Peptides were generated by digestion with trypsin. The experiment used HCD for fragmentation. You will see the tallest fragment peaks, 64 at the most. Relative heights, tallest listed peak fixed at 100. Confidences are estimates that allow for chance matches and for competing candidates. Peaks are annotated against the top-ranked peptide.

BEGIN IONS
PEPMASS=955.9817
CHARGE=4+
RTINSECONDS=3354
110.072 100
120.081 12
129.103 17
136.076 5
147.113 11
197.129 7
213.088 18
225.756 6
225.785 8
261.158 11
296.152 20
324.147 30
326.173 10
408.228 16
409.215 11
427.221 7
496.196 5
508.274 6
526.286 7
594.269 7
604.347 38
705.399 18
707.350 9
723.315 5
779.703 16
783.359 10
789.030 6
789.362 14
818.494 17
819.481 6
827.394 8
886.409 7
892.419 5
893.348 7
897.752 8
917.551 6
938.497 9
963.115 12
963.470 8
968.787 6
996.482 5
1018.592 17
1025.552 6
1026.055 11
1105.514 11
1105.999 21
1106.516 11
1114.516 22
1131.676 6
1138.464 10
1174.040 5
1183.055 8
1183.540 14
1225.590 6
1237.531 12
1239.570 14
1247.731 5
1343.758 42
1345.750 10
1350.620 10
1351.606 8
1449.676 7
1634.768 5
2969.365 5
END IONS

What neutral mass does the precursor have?
3819.898 Da, which is the difference m/z − 1.00728 multiplied by 4.

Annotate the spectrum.
147.113 = y1 +K; 261.158 = y2 +N; 408.228 = y3 +F; 604.347 = y5 +PV; 705.399 = y6 +T; 917.551 = y8 +VI; 1018.592 = y9 +T; 1131.676 = y10 +I; 1343.758 = y12 +PD; 1025.552 = y20++; 324.147 = b2 +HW; 496.196 = b4 +GD; 723.315 = b6 +NL; 1138.464 = b10; 1237.531 = b11 +V; 1350.620 = b12 +L; 1449.676 = b13 +V; 1634.768 = b15 +AN; 886.409 = b16++ +H; 1114.516 = b22++; 1183.055 = b23++ +H; 789.030 = b23+++; 1239.570 = b24++ +L; 968.787 = b28+++; 1225.590 = b35+++; 129.103 = y1-H2O; 1105.514 = b22-H2O++; 1105.999 = b22-NH3++; 1174.040 = b23-H2O++; 296.152 = a2; 197.129 = internal PV; 213.088 = internal PD; 326.173 = internal LPD; 427.221 = internal PDIT; 526.286 = internal PDITV; 110.072 = imm(H); 120.081 = imm(F); 789.362 = b23+++ isotope; 1026.055 = y20++ isotope

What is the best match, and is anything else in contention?
HWGDNLNEGDVLVANHPSAGGSHLPDITVITPVFNK
Conf.: confident, 99%
Other candidates: -

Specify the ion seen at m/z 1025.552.
The peak at m/z 1025.552 is the ion y20++, which here means the last 20 residues (PSAGGSHLPDITVITPVFNK), charge 2+.

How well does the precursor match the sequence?
The expected m/z is 955.9815, making the error +0.2 ppm.

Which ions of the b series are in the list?
b2, b4, b6, b10, b11, b12, b13, b15, b16, b22, b23, b24, b28 and b35.

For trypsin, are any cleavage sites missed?
No missed sites.